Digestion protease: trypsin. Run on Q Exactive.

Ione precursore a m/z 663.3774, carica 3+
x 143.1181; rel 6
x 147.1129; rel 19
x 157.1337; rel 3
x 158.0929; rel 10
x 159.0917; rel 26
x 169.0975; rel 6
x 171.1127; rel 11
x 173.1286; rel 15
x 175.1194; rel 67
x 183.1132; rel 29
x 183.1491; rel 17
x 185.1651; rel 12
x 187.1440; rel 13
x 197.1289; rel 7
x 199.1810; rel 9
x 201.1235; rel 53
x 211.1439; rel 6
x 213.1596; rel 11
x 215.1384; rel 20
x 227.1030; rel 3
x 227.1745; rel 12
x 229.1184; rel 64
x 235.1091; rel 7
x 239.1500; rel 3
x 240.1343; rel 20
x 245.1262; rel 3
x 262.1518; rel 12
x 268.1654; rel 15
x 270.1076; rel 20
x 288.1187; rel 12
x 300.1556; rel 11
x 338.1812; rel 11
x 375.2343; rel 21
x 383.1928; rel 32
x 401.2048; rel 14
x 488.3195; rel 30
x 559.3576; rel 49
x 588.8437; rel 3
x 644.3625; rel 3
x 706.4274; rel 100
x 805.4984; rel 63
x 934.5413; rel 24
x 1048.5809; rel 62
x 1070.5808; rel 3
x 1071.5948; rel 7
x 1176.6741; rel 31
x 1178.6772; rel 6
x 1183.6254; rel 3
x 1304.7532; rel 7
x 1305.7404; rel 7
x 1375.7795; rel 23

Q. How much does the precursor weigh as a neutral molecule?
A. 1987.110 Da, calculated as (m/z − 1.00728) × 3.

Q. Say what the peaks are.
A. y1 175.1194 | y2 262.1518 | y3 375.2343 | y4 488.3195 | y5 559.3576 | y6 706.4274 | y7 805.4984 | y8 934.5413 | y9 1048.5809 | y10 1176.6741 | y10²⁺ 588.8437 | y11 1304.7532 | y12 1375.7795 | b2 229.1184 | b3 300.1556 | b4 401.2048 | b11 1183.6254 | y1-NH3 158.0929 | y2-NH3 245.1262 | y11-NH3²⁺ 644.3625 | b4-H2O 383.1928 | a2 201.1235 | internal VA-CO 143.1181 | internal VA 171.1127 | internal LV-CO 185.1651 | internal TL-CO 187.1440 | internal TL-H2O 197.1289 | internal LL-CO 199.1810 | internal LV 213.1596 | internal TL 215.1384 | internal LL 227.1745 | internal DAT-H2O 270.1076 | internal DAT 288.1187

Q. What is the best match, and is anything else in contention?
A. LDATLVAQKNEVFALLSR [0.99]

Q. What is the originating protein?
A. Sucrose synthase 4 (SUS4, Q9LXL5), residues 18 to 35; it is shared, with other genes numbering 4.

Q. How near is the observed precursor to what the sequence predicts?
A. The error is +0.1 ppm relative to the theoretical m/z of 663.3774.